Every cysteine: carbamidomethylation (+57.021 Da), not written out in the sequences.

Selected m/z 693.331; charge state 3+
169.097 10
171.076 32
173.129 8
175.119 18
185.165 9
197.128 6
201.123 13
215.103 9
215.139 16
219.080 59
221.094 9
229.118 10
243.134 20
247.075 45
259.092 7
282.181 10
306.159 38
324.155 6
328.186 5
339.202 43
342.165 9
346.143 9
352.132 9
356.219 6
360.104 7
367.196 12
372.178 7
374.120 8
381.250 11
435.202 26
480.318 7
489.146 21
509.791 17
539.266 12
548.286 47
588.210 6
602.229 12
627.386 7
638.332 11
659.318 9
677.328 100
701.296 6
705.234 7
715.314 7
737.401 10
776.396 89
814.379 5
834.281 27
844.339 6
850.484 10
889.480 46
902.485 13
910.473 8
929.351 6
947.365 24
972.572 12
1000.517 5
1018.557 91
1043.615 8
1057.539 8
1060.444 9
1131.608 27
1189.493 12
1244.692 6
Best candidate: DMVDDEEILELVELEMR
Estimated confidence: very high, 99%
Could also be: -
Formula: C87H144N20O34S2 | Theoretical neutral mass: 2076.9595 Da | Intensity explained: 63% | Bonds covered: 13 of 16 | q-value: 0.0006 | Neutral mass: 2076.971 Da | Residues the ladder does not order: D1-M2, D4-E6
Identified fragments: 175.119 (y1); 201.123 (int VE-CO); 215.103 (int VD); 215.139 (int EI-CO); 219.080 (a2); 229.118 (int VE); 243.134 (int EI); 247.075 (b2); 259.092 (int EE); 306.159 (y2); 346.143 (b3); 356.219 (int EIL); 360.104 (int DDE); 372.178 (int EEI); 374.120 (int DEE); 435.202 (y3); 489.146 (int DDEE); 548.286 (y4); 659.318 (y5-H2O); 677.328 (y5); 705.234 (b6); 776.396 (y6); 834.281 (b7); 889.480 (y7); 929.351 (b8-H2O); 947.365 (b8); 1000.517 (y8-H2O); 1060.444 (b9); 1131.608 (y9); 1189.493 (b10); 1244.692 (y10)

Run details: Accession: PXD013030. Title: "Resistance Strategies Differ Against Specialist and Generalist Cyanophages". Sample conditions: organism: Synechococcus; treatment: cyanophage infection. Protease: trypsin. Precursors were fragmented using HCD; instrument: Q Exactive.